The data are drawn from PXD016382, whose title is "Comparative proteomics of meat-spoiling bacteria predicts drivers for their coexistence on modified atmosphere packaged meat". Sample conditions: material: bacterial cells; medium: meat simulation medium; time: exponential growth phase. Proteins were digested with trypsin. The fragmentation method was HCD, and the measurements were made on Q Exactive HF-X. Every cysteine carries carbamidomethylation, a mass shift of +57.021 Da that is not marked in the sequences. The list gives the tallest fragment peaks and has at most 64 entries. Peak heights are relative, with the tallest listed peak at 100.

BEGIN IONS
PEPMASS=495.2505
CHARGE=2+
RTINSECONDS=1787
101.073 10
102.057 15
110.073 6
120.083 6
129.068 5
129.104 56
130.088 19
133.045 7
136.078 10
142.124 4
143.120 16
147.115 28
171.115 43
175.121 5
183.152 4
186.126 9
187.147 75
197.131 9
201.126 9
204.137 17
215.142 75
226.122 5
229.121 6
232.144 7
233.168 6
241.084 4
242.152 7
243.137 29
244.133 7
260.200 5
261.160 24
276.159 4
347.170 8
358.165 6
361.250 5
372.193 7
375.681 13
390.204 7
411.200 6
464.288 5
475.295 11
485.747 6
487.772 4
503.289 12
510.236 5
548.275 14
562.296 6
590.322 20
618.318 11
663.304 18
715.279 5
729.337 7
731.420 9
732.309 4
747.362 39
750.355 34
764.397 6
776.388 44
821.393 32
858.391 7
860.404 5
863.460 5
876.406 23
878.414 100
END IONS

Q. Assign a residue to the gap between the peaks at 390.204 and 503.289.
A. They sit 113.085 apart, and that matches leucine or isoleucine (L/I) (residue mass 113.084).

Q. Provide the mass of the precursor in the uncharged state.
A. The m/z less the proton mass (1.00728), all multiplied by 2, is 988.486 Da.

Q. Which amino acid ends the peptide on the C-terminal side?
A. Lysine, symbol K.

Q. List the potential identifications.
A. LEEDLENK (prob. 0.99)

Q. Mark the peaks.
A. imm. E 102.057 | y1-H2O 129.104 | y1-NH3 130.088 | y1 147.115 | a2 215.142 | b2 243.137 | y2-NH3 244.133 | y2 261.160 | int(EDL) 358.165 | y3-H2O 372.193 | y3 390.204 | y4 503.289 | y5 618.318 | b6 729.337 | y6 747.362 | y7-H2O 858.391 | y7 876.406

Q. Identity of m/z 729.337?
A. m/z 729.337 = b6; the first 6 residues (LEEDLE), charge 1+.